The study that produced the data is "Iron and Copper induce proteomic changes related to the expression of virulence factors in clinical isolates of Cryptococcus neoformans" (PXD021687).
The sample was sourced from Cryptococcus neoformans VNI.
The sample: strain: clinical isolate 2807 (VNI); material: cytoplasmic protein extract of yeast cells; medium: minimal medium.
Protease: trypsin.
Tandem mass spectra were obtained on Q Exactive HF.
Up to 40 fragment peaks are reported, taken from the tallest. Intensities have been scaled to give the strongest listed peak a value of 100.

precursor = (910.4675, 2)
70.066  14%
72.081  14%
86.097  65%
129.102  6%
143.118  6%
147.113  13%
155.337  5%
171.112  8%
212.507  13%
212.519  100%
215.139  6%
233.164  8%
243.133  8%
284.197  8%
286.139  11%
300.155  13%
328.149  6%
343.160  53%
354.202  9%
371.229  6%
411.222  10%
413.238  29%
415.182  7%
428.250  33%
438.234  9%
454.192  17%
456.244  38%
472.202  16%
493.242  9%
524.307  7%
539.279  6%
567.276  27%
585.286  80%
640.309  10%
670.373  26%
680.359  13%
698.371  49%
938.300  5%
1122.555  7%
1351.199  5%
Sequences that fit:
  GDLGIEIPASQVFM[Oxidation]AQK (0.99)
Calculated mass: 1818.9186 Da; Precursor mass error: +1.0 ppm; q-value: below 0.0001; Taxon: Cryptococcus neoformans; Measured neutral mass: 1818.920 Da
Marked peaks: y1 at 147.11; y4 at 493.24; y5 at 640.31; y10 at 1122.56; b3 at 286.14; b4 at 343.16; b5 at 456.24; b6 at 585.29; b7 at 698.37; y1-18 at 129.10; b5-18 at 438.23; b6-18 at 567.28; b7-18 at 680.36; a5 at 428.25; a7 at 670.37; int(LG-28) at 143.12; int(LG) at 171.11; int(IE-28) at 215.14; int(IE) at 243.13; int(LGI) at 284.20; int(GIE) at 300.16; int(EIPA) at 411.22; int(LGIE) at 413.24; imm. P at 70.07; imm. V at 72.08; imm. L/I at 86.10